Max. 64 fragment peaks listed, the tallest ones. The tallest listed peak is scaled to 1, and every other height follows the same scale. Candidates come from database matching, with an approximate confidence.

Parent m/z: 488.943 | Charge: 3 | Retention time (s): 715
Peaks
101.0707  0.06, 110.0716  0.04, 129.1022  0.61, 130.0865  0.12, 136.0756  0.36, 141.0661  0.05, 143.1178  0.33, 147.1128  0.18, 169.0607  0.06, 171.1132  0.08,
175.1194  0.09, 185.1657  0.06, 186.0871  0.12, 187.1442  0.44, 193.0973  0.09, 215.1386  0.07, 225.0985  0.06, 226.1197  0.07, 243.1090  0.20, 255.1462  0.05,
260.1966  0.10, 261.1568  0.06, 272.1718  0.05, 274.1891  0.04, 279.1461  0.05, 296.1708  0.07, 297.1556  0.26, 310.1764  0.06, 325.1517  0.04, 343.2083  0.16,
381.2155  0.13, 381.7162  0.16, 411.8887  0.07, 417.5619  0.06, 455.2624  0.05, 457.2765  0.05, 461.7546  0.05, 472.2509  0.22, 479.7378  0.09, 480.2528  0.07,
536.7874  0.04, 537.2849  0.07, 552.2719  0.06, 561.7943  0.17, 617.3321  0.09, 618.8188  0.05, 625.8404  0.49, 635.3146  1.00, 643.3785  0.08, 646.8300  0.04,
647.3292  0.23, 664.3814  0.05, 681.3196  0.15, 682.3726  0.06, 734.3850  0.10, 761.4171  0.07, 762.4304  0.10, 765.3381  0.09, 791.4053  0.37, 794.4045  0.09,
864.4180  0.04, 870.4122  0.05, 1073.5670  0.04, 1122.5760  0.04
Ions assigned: y1 +K at 147.1128; y2 +Y at 310.1764; y4 +NQ at 552.2719; y5 +E at 681.3196; y6 +I at 794.4045; y7^2 +K at 461.7546; y9 +AE at 1122.5760; y9^2 at 561.7943; y10^2 +K at 625.8404; y10^3 at 417.5619; b2 +TL at 215.1386; b8^2 at 457.2765; y1-H2O at 129.1022; y1-NH3 at 130.0865; y10-NH3^2 at 617.3321; a2 at 187.1442; Q immonium at 101.0707; Y immonium at 136.0756
Suggested sequence: TLKAEKIENQYK
Certainty: 99%
Other possibilities: n/a
Modifications: none
Calculated monoisotopic mass: 1463.7984 Da
Cleavages seen: 8 of 11
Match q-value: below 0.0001
From protein: histidine kinase (Celly_2353, F0RGW8)
Species: Cellulophaga lytica
Order not shown by the fragments: T1-L2, A4-E5, N9-Q10
Further peaks fit a co-eluting peptide: ANGVYEAPR (2+), giving y1 at 175.1194; b2 at 186.0871; b3 at 243.1090; y2 at 272.1718; y3 at 343.2083; y4 at 472.2509; y5 at 635.3146; y6 at 734.3850; y7 at 791.4053

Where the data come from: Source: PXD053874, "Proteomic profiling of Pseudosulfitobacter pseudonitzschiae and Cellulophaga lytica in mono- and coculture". Organisms in this study: Cellulophaga lytica and Pseudosulfitobacter pseudonitzschiae. Protein cleavage by trypsin. Run on Orbitrap Exploris 480, fragmented with HCD.